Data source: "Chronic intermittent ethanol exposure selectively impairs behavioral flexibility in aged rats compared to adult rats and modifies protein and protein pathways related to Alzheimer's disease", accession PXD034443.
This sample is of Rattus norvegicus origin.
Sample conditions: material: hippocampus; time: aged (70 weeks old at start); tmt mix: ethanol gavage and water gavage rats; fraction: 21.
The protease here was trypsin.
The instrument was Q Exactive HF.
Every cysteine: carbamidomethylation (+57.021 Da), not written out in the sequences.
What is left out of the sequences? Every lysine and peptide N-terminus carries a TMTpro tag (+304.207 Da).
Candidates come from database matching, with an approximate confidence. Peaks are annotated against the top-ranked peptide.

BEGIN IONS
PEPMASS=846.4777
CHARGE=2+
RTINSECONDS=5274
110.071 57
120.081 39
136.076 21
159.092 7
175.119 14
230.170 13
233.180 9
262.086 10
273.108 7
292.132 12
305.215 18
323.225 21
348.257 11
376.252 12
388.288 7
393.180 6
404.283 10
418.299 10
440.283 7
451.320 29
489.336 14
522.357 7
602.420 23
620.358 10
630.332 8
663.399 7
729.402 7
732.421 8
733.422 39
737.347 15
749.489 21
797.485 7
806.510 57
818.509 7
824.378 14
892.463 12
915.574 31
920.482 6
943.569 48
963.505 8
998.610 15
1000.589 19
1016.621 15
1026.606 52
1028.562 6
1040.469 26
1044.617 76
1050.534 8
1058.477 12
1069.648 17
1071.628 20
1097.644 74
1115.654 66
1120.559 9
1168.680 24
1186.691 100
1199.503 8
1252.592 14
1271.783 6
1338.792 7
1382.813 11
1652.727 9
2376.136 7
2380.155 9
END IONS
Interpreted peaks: 110.071 [H immonium]; 120.081 [F immonium]; 262.086 [internal TC]; 292.132 [y2]; 305.215 [whole tag]; 348.257 [a1]; 376.252 [b1]; 393.180 [y3]; 489.336 [b2]; 602.420 [b3]; 630.332 [y6-H2O]; 749.489 [b4]; 806.510 [b5]; 915.574 [a6]; 943.569 [b6]; 1016.621 [a7]; 1026.606 [b7-H2O]; 1044.617 [b7]; 1097.644 [b8-H2O]; 1115.654 [b8]; 1168.680 [b9-H2O]; 1186.691 [b9]; 1382.813 [b11-H2O]
Possible peptides:
* ALLFGHTAAITCL	very high, 99%
PTMs: only the fixed ones; Molecular formula: C71[13C]7H127N17[15N]2O20S; Bonds covered: 11 of 12; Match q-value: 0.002; Species: Rattus norvegicus; Precursor neutral mass: 1690.941 Da; Termini: one end was not made by the enzyme